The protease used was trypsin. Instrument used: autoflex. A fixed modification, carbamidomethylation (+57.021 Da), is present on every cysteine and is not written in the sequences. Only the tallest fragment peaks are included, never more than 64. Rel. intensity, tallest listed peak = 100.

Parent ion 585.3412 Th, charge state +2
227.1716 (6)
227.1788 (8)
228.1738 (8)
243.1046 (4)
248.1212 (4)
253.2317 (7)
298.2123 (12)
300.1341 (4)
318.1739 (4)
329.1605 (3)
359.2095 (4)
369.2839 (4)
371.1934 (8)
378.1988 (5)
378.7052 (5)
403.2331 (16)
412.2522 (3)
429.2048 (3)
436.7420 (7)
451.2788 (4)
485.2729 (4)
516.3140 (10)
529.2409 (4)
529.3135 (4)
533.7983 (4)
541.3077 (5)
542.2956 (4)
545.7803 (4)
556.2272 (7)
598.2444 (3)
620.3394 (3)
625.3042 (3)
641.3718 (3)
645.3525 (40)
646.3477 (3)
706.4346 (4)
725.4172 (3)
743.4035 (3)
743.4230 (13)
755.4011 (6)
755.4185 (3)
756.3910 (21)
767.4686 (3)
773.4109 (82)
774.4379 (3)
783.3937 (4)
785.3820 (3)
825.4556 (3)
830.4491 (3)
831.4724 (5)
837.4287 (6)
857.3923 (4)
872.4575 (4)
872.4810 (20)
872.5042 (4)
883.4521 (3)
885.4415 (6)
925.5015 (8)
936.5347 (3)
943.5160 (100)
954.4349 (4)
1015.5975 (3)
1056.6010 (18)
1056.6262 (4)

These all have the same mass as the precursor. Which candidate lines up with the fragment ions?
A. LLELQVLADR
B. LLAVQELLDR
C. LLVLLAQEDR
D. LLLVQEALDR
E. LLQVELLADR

It is B, LLAVQELLDR. The matched b and y ions number 3 for A, 11 for B, 3 for C, 6 for D and 3 for E.

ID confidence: confident, 99%
Matched peaks: y(8)+ = 943.52; y(6)+ = 773.41; y(5)+ = 645.35; y(6)-NH3+ = 756.39; y(7)+ = 872.48; y(9)+ = 1056.60; y(3)+ = 403.23; b(3)+ = 298.21; y(4)+ = 516.31; b(2)+ = 227.18; y(8)-H2O+ = 925.50; int QEL = 371.19; y(7)++ = 436.74; y(6)-H2O+ = 755.40; y(6)-H2O++ = 378.20; int LAVQ = 412.25; b(7)+ = 767.47